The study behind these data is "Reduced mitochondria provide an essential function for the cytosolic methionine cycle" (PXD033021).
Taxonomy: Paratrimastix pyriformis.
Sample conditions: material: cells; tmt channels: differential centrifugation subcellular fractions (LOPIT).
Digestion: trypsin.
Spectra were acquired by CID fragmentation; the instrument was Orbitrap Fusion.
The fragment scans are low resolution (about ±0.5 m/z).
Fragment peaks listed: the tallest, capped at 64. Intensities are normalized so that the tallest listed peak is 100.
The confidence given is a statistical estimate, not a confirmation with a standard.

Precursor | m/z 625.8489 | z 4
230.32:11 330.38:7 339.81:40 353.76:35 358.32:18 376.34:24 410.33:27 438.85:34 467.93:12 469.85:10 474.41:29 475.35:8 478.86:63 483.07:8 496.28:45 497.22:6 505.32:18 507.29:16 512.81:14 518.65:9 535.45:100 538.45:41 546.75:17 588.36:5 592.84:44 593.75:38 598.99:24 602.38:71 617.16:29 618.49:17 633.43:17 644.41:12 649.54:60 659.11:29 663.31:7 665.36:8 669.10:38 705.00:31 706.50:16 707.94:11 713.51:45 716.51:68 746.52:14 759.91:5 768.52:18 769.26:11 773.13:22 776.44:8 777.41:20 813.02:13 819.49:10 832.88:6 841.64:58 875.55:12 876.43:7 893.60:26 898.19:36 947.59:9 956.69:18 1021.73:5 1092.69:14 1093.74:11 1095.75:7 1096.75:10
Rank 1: (tmt)-EHPLLGAQQLDIPSQHMK(tmt)
Chance of being right: 0.99
Formula: C105[13C]8H184N28[15N]2O31S
Theoretical neutral mass: 2499.3674 Da
Matched intensity: 66%
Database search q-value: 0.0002
From protein: Narbonolide/10-deoxymethynolide synthase PikA1 (PAPYR_8948, A0ABQ8U9J5)
Species: Paratrimastix pyriformis
Peak assignments: 535.45 y7(2+), 602.38 b9(2+), 716.51 b11(2+), 478.86 y6(2+), 649.54 y9(2+), 841.64 y13(2+), 496.28 b2, 713.51 y10(2+), 592.84 y8(2+), 538.45 b8(2+), 669.10 y16(3+), 898.19 y14(2+), 353.76 b4(2+), 438.85 b6(2+), 659.11 b10(2+), 474.41 b7(2+), 410.33 b5(2+), 376.34 y1, 773.13 b12(2+), 777.41 y11(2+), 956.69 y6, 358.32 y1-H2O, 706.50 b4, 507.29 y2, 644.41 y3, 819.49 b5, 947.59 b7, 497.22 b2+i